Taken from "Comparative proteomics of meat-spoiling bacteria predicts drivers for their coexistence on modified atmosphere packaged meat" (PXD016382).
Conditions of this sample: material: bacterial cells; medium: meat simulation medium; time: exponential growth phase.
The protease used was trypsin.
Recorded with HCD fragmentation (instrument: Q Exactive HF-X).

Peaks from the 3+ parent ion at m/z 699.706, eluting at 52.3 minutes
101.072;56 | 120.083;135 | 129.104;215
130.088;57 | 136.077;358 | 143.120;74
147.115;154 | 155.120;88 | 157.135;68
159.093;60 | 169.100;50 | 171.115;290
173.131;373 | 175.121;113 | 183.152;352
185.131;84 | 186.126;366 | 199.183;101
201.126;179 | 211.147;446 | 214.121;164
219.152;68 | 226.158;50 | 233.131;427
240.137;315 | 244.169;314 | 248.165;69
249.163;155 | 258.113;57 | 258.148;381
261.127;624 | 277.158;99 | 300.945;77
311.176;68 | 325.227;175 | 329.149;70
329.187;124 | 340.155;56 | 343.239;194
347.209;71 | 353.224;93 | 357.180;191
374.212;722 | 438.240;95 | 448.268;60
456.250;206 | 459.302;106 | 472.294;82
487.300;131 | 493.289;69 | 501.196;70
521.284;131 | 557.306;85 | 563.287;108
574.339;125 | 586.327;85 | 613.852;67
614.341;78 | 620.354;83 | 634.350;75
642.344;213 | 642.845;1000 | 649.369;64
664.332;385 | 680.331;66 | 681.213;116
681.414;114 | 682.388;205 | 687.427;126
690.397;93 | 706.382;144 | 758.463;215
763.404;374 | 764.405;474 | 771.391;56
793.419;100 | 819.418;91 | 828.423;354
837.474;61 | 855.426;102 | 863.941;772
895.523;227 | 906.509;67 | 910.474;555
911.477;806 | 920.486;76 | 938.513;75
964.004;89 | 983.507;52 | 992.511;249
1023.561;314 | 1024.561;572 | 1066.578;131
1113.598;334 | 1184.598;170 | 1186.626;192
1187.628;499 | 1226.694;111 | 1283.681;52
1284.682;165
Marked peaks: 143.120 (a2) | 171.115 (b2) | 175.121 (y1) | 240.137 (b3-H2O) | 258.148 (b3) | 311.176 (int. NLT-H2O) | 329.187 (int. NLT) | 347.209 (y3) | 353.224 (b4-H2O) | 448.268 (y8^2) | 557.306 (y10^2) | 574.339 (y5) | 649.369 (y12^2) | 687.427 (y6) | 706.382 (y13^2) | 758.463 (y7) | 819.418 (y15-H2O^2) | 828.423 (y15^2) | 855.426 (y16-NH3^2) | 863.941 (y16^2) | 895.523 (y8) | 911.477 (y17-H2O^2) | 920.486 (y17^2) | 964.004 (y18^2) | 983.507 (y19-H2O^2) | 992.511 (y19^2) | 1113.598 (y10) | 1226.694 (y11)
Sequence: IGSIAEDNALSMHALNLTAR [99%]
Calculated mass: 2096.0684 Da | Matched intensity: 28% | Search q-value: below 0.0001 | Measured neutral mass: 2096.096 Da | Order not shown by the fragments: E6-D7, S11-M12, N16-L17, T18-A19
Probably mixed in: IPYLFVTNNSTK, 2+, precursor 698.89. Ions: 147.115 (y1) | 211.147 (b2) | 248.165 (y2) | 374.212 (b3) | 487.300 (b4) | 563.287 (y5) | 664.332 (y6) | 763.404 (y7) | 910.474 (y8) | 1023.561 (y9) | 1186.626 (y10) | 1283.681 (y11)